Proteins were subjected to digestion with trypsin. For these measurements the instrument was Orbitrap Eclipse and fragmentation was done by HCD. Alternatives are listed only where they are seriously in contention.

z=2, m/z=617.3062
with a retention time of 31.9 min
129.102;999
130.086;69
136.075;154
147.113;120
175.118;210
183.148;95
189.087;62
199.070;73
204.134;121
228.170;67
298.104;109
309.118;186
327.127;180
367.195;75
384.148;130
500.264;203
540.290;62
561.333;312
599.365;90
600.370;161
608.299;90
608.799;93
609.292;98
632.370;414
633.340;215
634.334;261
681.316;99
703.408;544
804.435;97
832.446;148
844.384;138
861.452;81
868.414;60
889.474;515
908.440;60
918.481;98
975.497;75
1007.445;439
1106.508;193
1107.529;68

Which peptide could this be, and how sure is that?
1. ESQGEAASTVVR (very strong)

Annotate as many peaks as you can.
175.118,y1
189.087,a2
199.070,b2-H2O
327.127,b3-H2O
384.148,b4-H2O
500.264,y10-H2O(2+)
561.333,y5
608.299,p-H2O(2+)
608.799,p-H2O(2+) isotope
632.370,y6
703.408,y7
832.446,y8
889.474,y9

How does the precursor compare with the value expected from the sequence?
Theoretical m/z = 617.3071, thus error = -1.5 ppm.